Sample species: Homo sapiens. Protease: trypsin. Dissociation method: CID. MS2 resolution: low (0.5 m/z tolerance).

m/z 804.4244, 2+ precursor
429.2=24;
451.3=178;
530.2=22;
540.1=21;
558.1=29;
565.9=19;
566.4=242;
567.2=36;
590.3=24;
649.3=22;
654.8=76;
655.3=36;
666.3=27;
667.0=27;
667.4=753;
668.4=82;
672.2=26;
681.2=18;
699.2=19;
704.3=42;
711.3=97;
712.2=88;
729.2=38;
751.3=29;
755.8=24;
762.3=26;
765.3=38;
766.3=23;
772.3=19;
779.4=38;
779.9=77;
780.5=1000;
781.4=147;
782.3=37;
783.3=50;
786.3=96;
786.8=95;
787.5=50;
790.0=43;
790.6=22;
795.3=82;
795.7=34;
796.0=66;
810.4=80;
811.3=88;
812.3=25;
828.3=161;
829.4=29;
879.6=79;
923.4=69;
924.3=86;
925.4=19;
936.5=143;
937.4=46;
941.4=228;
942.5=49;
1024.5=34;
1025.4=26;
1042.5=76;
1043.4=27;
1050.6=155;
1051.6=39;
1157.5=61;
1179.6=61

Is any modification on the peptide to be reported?
Yes. Present: a TMTpro tag on K12.

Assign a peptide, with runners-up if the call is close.
- EAVEENGVITDK[TMTpro] (prob. 99%)

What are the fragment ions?
451.3 = y_1; 566.4 = y_2; 667.4 = y_3; 780.5 = y_4; 879.6 = y_5; 936.5 = y_6; 1050.6 = y_7; 1179.6 = y_8; 590.3 = y_8(2+); 654.8 = y_9(2+); 429.2 = b_4; 558.1 = b_5; 672.2 = b_6; 729.2 = b_7; 828.3 = b_8; 941.4 = b_9; 1042.5 = b_10; 1157.5 = b_11; 649.3 = y_3-H2O; 540.1 = b_5-H2O; 711.3 = b_7-H2O; 810.4 = b_8-H2O; 811.3 = b_8-NH3; 923.4 = b_9-H2O; 924.3 = b_9-NH3; 1024.5 = b_10-H2O; 530.2 = a_5; 795.3 = precursor-H2O(2+); 567.2 = y_2 M+1; 668.4 = y_3 M+1; 781.4 = y_4 M+1; 812.3 = b_8-NH3 M+1; 829.4 = b_8 M+1; 925.4 = b_9-NH3 M+1; 937.4 = y_6 M+1; 942.5 = b_9 M+1; 1043.4 = b_10 M+1; 1051.6 = y_7 M+1

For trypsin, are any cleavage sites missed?
Zero.

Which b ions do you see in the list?
b4, b5, b6, b7, b8, b9, b10 and b11.

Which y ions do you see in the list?
y1, y2, y3, y4, y5, y6, y7, y8 and y9.

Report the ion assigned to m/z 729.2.
m/z 729.2, ion b_7, the first 7 residues (EAVEENG), charge 1+.